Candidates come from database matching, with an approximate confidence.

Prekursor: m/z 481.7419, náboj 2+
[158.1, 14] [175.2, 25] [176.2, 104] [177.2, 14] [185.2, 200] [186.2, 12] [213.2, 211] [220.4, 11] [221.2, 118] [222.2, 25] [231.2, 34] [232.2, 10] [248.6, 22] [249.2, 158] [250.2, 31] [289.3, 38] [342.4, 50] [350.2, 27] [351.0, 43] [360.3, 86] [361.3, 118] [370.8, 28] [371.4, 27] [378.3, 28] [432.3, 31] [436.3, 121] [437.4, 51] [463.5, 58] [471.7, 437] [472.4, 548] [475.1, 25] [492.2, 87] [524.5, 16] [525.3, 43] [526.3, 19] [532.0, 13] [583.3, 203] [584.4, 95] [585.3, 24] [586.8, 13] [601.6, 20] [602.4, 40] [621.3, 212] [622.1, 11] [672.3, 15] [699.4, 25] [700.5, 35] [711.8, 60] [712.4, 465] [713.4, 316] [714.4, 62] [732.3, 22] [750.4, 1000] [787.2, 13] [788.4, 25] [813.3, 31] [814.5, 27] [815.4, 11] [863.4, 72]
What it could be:
1) VLEEMWR (prob. 99%)
Intensity explained: 47%
Bonds covered: 6 of 6
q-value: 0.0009
From protein: Ferrochelatase (hemH, B1XL79)
Protein positions: 140-146
Neutral mass: 961.469 Da
Stretches of unproven order: none
Peak identities: 175.2 is y1 | 185.2 is a2 | 213.2 is b2 | 342.4 is b3 | 361.3 is y2 | 432.3 is y6 2+ | 472.4 is p-H2O 2+ | 492.2 is y3 | 602.4 is b5 | 621.3 is y4 | 622.1 is y4 iso1 | 732.3 is y5-H2O | 750.4 is y5 | 788.4 is b6 | 863.4 is y6

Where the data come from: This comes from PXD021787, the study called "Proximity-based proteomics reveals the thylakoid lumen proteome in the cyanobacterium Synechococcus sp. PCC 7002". The study covers Synechococcus sp. and Picosynechococcus sp. PCC 7002. Sample details: strain: PCC 7002; material: cells; medium: A+ medium, 37 °C, continuous light; treatment: biotin-phenol 2.5 mM 30 min then H2O2 10 mM 1 min (APEX2 labelling); extract: streptavidin enrichment of biotinylated proteins, on-bead trypsin digest. Enzyme used for proteolysis: trypsin. MS used: Q Exactive HF-X. Low-resolution MS/MS; allow 0.5 m/z on fragment masses.